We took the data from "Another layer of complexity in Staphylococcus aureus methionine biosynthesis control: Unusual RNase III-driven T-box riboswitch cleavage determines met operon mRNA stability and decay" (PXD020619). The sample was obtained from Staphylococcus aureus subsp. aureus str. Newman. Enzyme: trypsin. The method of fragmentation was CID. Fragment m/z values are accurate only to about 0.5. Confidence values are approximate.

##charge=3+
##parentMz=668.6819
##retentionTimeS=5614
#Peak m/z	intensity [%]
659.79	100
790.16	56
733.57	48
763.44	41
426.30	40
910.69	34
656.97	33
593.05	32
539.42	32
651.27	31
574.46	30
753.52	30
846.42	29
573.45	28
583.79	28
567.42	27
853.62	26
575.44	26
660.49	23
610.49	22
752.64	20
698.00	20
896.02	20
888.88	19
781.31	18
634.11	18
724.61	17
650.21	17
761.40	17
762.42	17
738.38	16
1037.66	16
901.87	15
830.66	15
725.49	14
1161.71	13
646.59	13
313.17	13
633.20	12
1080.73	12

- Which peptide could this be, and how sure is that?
  1. K(+8.01)QELEDLESADQALLQR(+10.01) - 99%

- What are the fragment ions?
  313.17 [y_2], 426.30 [y_3], 539.42 [y_4], 567.42 [b_10-H2O++], 610.49 [y_5], 634.11 [b_11++], 698.00 [b_12++], 724.61 [b_13-H2O++], 733.57 [b_13++], 738.38 [y_6], 790.16 [b_14++], 846.42 [b_15++ or b_7-H2O], 853.62 [y_7], 910.69 [b_16++], 1080.73 [b_9]